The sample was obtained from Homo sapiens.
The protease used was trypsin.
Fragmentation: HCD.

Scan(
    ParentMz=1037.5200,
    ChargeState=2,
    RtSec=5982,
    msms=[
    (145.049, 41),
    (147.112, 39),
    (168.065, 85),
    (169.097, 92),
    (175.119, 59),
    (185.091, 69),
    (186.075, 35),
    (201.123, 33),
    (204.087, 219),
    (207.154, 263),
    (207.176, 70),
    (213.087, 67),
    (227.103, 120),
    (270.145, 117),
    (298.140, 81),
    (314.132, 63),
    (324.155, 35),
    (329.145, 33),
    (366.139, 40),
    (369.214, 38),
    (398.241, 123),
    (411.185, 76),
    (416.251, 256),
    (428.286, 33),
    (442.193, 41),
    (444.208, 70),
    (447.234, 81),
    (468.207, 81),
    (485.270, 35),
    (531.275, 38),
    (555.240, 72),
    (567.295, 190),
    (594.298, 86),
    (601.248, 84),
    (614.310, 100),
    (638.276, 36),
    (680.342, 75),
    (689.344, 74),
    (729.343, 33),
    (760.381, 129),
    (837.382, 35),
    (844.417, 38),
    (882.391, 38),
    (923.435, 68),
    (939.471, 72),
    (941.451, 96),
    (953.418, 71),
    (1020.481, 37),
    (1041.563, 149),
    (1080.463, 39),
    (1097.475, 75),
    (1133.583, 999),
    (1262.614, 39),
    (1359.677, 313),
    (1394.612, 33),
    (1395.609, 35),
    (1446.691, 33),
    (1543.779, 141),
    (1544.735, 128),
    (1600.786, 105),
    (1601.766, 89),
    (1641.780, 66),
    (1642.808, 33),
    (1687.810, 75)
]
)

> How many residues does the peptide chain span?
The peptide is 21 residues long.

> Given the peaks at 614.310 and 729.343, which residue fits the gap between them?
The match is aspartate (D): gap 115.033, residue mass 115.027.

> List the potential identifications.
LSSVSGPSPEPPPLDESPGPK (confidence 0.99)

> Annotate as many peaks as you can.
* 147.112 = y1
* 185.091 = internal-PS
* 201.123 = b2
* 227.103 = internal-PE
* 270.145 = b3-H2O
* 314.132 = internal-SPE
* 324.155 = internal-PEP
* 329.145 = internal-SGPS
* 369.214 = b4-H2O
* 398.241 = y4
* 411.185 = internal-PSPE
* 485.270 = y5
* 531.275 = b6
* 567.295 = y11(2+)
* 614.310 = y6
* 680.342 = y13(2+)
* 729.343 = y7
* 844.417 = y17(2+)
* 923.435 = b10-H2O
* 939.471 = y9
* 941.451 = b10
* 1020.481 = b11-H2O
* 1133.583 = y11
* 1262.614 = y12
* 1359.677 = y13
* 1446.691 = y14
* 1543.779 = y15
* 1600.786 = y16
* 1687.810 = y17

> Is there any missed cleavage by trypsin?
No missed cleavages.

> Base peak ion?
That's y11 at m/z 1133.583, in other words the last 11 residues (PPPLDESPGPK), charge 1+.

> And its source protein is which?
Caskin-2 (CASKIN2, Q8WXE0), residues 876 to 896.